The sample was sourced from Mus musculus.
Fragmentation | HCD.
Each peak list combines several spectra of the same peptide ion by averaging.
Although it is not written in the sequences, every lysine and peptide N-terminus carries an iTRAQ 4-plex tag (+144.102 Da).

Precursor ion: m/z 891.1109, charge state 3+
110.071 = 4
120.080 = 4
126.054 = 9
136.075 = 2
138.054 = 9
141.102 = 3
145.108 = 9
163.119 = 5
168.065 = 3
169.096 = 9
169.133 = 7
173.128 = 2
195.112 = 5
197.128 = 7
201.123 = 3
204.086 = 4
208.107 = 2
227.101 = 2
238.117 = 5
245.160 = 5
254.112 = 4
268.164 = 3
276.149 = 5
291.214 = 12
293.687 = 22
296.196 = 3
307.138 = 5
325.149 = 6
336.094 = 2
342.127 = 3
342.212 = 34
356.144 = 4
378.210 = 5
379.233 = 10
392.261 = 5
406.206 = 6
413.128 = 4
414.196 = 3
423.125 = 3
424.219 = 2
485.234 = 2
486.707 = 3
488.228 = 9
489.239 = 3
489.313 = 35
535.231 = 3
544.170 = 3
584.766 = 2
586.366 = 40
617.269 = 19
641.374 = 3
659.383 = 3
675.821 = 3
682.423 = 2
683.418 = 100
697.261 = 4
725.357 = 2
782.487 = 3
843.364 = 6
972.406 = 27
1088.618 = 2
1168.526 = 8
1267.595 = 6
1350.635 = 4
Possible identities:
1) MPDEPEEPVVT(+79.97)VSSPAVPPPTK - 50%
2) MPDEPEEPVVTVSS(+79.97)PAVPPPTK - 35%
3) MPDEPEEPVVTVS(+79.97)SPAVPPPTK - 10%
Localization is not certain.
Species: Mus musculus
Fragment annotation (best match):
141.102  int PA-28
145.108  cleaved tag
169.096  int PA
169.133  int PV-28
195.112  int PP
197.128  int PV
227.101  int EP
245.160  y(3)^2
268.164  int PAV
276.149  b(1)
291.214  y(1)
293.687  y(4)^2
296.196  int PVV
342.127  int PDE
342.212  y(5)^2
356.144  int EPE
392.261  y(2)
488.228  b(3)
489.239  b(3)+i
489.313  y(3)
586.366  y(4)
617.269  b(4)
683.418  y(5)
697.261  int PDEPEE
782.487  y(6)
843.364  b(6)
972.406  b(7)
1168.526  b(9)
1267.595  b(10)
1350.635  b(11)-98